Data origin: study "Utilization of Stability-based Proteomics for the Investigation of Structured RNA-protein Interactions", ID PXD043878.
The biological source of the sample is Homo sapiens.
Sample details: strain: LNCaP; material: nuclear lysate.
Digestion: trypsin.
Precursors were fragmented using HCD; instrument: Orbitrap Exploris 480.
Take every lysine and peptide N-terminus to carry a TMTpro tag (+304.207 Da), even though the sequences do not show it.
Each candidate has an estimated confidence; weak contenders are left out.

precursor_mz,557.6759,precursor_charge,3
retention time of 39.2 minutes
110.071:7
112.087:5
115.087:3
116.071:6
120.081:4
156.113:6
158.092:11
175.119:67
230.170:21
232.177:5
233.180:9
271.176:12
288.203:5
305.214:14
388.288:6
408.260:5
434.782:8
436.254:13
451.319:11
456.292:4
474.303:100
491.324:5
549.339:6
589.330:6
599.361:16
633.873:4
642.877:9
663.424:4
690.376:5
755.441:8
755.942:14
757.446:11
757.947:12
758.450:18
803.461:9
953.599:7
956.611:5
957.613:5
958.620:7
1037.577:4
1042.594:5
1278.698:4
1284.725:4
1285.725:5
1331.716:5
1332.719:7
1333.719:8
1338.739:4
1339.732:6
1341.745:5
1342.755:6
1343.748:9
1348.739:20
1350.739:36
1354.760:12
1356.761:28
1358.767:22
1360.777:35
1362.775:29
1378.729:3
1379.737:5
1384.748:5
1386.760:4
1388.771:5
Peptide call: MKLTDSVLR
ID confidence: near certain, 99%
PTMs: only the fixed ones; Formula: C61[13C]14H133N15[15N]4O20S; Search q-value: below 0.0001; Protein's organism: Homo sapiens; Precursor neutral mass: 1670.006 Da; Residues whose order the peaks leave open: none
Identified fragments: 112.087 Imm-R-NH3 | 158.092 y1-NH3 | 175.119 y1 | 271.176 y2-NH3 | 288.203 y2 | 305.214 tag ion | 408.260 a1 | 434.782 b2²⁺ | 436.254 b1 | 456.292 y4-H2O | 474.303 y4 | 491.324 b3²⁺ | 589.330 y5 | 599.361 b5²⁺ | 633.873 b6-H2O²⁺ | 642.877 b6²⁺ | 690.376 y6 | 803.461 y7